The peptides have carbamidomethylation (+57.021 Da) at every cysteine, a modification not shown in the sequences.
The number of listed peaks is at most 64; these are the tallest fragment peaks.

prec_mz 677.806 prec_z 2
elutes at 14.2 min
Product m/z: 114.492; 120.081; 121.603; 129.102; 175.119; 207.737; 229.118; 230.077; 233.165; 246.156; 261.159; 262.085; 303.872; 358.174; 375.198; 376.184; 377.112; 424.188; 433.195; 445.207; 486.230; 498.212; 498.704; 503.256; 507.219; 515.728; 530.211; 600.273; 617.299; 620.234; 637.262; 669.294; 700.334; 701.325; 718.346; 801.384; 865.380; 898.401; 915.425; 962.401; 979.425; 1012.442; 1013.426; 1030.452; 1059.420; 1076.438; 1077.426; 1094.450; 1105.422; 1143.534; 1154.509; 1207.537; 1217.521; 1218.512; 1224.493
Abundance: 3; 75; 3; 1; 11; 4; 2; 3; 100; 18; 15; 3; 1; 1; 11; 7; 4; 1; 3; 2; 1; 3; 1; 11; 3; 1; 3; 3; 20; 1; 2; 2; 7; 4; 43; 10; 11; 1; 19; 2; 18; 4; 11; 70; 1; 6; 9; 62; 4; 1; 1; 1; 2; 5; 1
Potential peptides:
1. FIDNM(ox)TNQEAR - 0.99
Modified residues: oxidation on M5; Calculated monoisotopic mass: 1353.5983 Da; Neutral mass: 1353.597 Da
Interpreted peaks:
| m/z | ion |
|---|---|
| 175.119 | y(1) |
| 246.156 | y(2) |
| 375.198 | y(3) |
| 503.256 | y(4) |
| 617.299 | y(5) |
| 718.346 | y(6) |
| 865.380 | y(7) |
| 433.195 | y(7)^2 |
| 979.425 | y(8) |
| 1094.450 | y(9) |
| 1207.537 | y(10) |
| 261.159 | b(2) |
| 376.184 | b(3) |
| 637.262 | b(5) |
| 486.230 | y(4)-NH3 |
| 600.273 | y(5)-NH3 |
| 700.334 | y(6)-H2O |
| 701.325 | y(6)-NH3 |
| 801.384 | y(7)-CH4SO |
| 424.188 | y(7)-H2O^2 |
| 915.425 | y(8)-CH4SO |
| 1030.452 | y(9)-CH4SO |
| 1076.438 | y(9)-H2O |
| 1077.426 | y(9)-NH3 |
| 1143.534 | y(10)-CH4SO |
| 358.174 | b(3)-H2O |
| 620.234 | b(5)-NH3 |
| 962.401 | b(8)-H2O |
| 233.165 | a(2) |
| 669.294 | prec-NH3^2 |
| 229.118 | internal-ID |
| 230.077 | internal-DN |
| 262.085 | internal-NM(ox) |
| 377.112 | internal-DNM(ox) |
| 120.081 | Imm-F |

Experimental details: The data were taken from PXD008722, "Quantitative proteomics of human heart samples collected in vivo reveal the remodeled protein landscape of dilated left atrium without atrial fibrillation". Taxonomy: Homo sapiens. Experimental condition: material: right atrium biopsy; clinical group: mitral valve regurgitation; fraction: 8. Enzyme used for proteolysis: trypsin. Mass spectrometer: Q Exactive. Fragmentation method: HCD.